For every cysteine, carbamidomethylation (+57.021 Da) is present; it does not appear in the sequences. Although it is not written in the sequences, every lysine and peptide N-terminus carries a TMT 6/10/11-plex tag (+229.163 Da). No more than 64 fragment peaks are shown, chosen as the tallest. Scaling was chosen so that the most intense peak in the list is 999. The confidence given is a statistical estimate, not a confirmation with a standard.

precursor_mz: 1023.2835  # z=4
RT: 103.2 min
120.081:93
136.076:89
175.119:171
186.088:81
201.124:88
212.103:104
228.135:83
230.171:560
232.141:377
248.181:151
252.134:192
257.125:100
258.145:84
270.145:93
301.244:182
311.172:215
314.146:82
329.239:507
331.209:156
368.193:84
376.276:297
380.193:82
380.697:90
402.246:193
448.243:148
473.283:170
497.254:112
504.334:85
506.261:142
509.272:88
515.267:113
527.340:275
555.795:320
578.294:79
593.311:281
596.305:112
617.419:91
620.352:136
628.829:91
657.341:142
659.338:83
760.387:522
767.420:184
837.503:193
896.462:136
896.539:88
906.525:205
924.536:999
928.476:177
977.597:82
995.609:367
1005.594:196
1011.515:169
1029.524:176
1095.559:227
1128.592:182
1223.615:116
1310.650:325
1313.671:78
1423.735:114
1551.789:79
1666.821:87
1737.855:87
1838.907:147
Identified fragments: y1 at 175.12, y2 at 232.14, y3 at 331.21, y4 at 402.25, y5 at 473.28, y6 at 620.35, y7 at 767.42, y8 at 896.46, y10 at 1095.56, y11 at 1223.62, y12 at 1310.65, y13 at 1423.74, y14 at 1551.79, y15 at 1666.82, y16 at 1737.86, y17 at 1838.91, b2 at 448.24, b4 at 659.34, b5 at 760.39, b7 at 928.48, b8 at 1029.52, b9 at 1128.59, b12 at 1313.67, b8-H2O at 1011.52, int GAG at 186.09, int VGA at 228.14, int TPA-H2O at 252.13, int AGQ at 257.13, int TVG at 258.15, int TPA at 270.15, int GQQ at 314.15, Imm-F at 120.08, cleaved tag at 230.17
Suggested sequence: AM[Oxidation]PNTPATVGAGVTAIAAGQQVTADQLSQAQEFFAAVGR
Est. probability: 99%
Elemental formula: C174[13C]4H286N49[15N]O58S | Precursor error: +6.3 ppm | Share of listed intensity explained: 48% | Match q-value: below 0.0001 | Observed mass: 4089.105 Da

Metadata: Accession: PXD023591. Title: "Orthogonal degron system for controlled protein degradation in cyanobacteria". Source species: Synechococcus elongatus PCC 7942 = FACHB-805. Recorded for this sample: strain: PCC 7942; method: TMT labelling, nanoLC-MS/MS Q Exactive HF-X, HCD DDA; mixed conditions: uninduced, 2 h induced, 4 h induced degron system (3 replicates each). The proteins had been digested by trypsin.